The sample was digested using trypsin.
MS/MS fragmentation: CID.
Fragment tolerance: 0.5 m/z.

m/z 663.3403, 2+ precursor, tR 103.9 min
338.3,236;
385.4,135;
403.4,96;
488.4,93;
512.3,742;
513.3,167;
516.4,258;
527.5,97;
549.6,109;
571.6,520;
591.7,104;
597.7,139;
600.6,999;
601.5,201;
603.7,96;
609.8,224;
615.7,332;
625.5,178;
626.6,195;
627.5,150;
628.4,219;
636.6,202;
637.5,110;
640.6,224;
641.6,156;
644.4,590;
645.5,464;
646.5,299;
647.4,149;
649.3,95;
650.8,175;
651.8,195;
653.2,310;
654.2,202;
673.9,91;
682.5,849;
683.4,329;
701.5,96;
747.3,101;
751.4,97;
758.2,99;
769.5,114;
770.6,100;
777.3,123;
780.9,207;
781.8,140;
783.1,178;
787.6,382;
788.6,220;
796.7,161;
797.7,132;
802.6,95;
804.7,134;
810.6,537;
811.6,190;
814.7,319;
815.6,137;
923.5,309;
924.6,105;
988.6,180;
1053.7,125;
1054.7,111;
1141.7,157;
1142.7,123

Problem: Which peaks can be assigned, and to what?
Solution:
338.3	y2
512.3	y3
625.5	y4
682.5	y5
810.6	y6
923.5	y7
1141.7	y9
571.6	y9++
403.4	b4
516.4	b5
644.4	b6
701.5	b7
814.7	b8
988.6	b9
385.4	b4-H2O
513.3	y3 iso1
683.4	y5 iso1
811.6	y6 iso1
815.6	b8 iso1
924.6	y7 iso1
1142.7	y9 iso1

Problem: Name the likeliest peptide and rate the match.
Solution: {"AISMLQGLC[Propionamide]YR": "fairly confident"}

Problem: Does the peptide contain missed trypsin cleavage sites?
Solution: None present.

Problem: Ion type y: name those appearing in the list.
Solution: y2, y3, y4, y5, y6, y7 and y9.